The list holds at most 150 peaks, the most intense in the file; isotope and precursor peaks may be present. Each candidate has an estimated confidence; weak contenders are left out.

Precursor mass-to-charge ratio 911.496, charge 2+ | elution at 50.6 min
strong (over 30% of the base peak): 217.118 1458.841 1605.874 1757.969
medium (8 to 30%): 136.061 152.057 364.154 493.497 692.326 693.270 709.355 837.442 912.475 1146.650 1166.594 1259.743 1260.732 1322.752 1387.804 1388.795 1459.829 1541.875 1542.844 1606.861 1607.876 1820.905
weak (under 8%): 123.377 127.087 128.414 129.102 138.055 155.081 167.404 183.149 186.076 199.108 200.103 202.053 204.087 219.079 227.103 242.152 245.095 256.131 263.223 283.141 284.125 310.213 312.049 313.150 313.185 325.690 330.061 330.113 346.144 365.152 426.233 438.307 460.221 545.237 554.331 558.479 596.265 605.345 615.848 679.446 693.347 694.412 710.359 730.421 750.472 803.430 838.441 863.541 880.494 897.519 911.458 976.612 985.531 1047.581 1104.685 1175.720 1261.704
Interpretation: GPEPSQLKPLVIQAM(+15.99)PT
Confidence: 99%
Modifications: oxidation on M15
Share of listed intensity explained: 56%
Protein's organism: Homo sapiens
Stretches of unproven order: G1-P2, P4-Q6, P9-L10, P16-T17
Peak annotations: y2 +PT 217.118, y3 +M(+15.99) 364.154, y9 985.531, b2 +GP 155.081, b3 +E 284.125, b6 +PSQ 596.265, b7 +L 709.355, b8 +K 837.442, b10 +PL 1047.581, b11 +V 1146.650, b12 +I 1259.743, b13 +Q 1387.804, b13^2+ 694.412, b14 +A 1458.841, b15 +M(+15.99) 1605.874, b15^2+ 803.430, y2-H2O 199.108, y3-H2O 346.144, y5-H2O 545.237, y11-NH3^2+ 605.345, b7-NH3 692.326, b15-CH4SO 1541.875, a2 127.087, a3 256.131, internal QA 200.103, internal AM(+15.99) 219.079, internal PE 227.103, internal QL 242.152, internal M(+15.99)P 245.095, internal PLV 310.213, internal PSQ 313.150, internal IQA 313.185, internal PSQL 426.233, internal KPLV 438.307, internal IQAM(+15.99) 460.221, internal PSQLK 554.331, b7 isotope 710.359, b8 isotope 838.441

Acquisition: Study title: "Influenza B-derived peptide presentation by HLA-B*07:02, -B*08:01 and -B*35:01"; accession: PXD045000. The material is from Homo sapiens. Which protease was used? None; the peptides were measured undigested. Acquisition instrument: Q Exactive.